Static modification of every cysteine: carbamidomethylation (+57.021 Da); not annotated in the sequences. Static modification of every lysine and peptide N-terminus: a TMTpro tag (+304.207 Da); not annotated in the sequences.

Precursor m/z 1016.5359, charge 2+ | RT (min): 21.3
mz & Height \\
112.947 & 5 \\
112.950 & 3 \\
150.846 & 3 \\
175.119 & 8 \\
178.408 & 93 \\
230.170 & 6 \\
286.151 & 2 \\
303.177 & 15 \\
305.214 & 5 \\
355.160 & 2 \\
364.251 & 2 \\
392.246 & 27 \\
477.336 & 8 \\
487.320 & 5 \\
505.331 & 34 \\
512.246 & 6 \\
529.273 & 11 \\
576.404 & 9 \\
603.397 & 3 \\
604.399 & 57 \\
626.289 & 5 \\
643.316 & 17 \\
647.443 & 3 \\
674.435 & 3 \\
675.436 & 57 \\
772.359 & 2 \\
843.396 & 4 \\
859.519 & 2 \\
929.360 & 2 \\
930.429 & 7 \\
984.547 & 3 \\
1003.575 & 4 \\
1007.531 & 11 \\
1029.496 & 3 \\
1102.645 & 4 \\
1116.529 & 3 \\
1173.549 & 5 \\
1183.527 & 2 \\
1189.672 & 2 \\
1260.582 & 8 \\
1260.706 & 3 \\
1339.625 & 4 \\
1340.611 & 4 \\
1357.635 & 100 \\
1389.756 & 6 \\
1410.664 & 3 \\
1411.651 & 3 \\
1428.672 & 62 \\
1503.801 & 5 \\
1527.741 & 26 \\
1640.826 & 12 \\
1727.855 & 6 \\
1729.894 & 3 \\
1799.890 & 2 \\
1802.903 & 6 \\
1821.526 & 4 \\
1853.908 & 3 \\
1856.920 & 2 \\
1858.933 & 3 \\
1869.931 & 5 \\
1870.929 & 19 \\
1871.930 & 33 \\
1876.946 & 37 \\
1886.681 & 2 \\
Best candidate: SLVAPSGSVSAENPEQR - very high
Modified residues: only the fixed ones | Chemical formula: C79[13C]7H143N23[15N]2O31 | Calculated monoisotopic mass: 2031.0557 Da | Error: +0.7 ppm | Intensity explained: 70% | Source protein: Dynamin-binding protein (DNMBP, Q6XZF7) | Protein positions: 764-780 | Residues whose order the peaks leave open: P14-E15
Assignments:
m/z 1357.635: y13
m/z 1428.672: y14
m/z 675.436: b4
m/z 604.399: b3
m/z 505.331: b2
m/z 392.246: b1
m/z 1527.741: y15
m/z 643.316: y5
m/z 303.177: y2
m/z 1640.826: y16
m/z 1007.531: prec-H2O++
m/z 529.273: y4
m/z 576.404: a3
m/z 175.119: y1
m/z 477.336: a2
m/z 1260.582: y12
m/z 930.429: y8
m/z 512.246: y4-NH3
m/z 1389.756: b12
m/z 626.289: y5-NH3
m/z 1503.801: b13
m/z 1173.549: y11
m/z 305.214: intact tag
m/z 487.320: b2-H2O
m/z 1340.611: y13-NH3
m/z 1102.645: b9
m/z 843.396: y7
m/z 1339.625: y13-H2O
m/z 1003.575: b8
m/z 1116.529: y10
m/z 1411.651: y14-NH3
m/z 1029.496: y9
m/z 1729.894: b15
m/z 1410.664: y14-H2O
m/z 647.443: a4
m/z 1260.706: b11
m/z 355.160: internal PEQ
m/z 364.251: a1
m/z 286.151: y2-NH3
m/z 859.519: b6
m/z 772.359: y6
m/z 1189.672: b10

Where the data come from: organism=Homo sapiens. Conditions of this sample: strain: HCT116; material: cell lysate; extract: soluble fraction after 48-58 °C heat gradient; multiplexed treatments: water control, O-acetyl-ADP-ribose, ADP-ribose, nicotinamide, NAD, AMP (1 mM each). Digestion enzyme: trypsin. Precursors were fragmented using HCD; instrument: Orbitrap Fusion Lumos.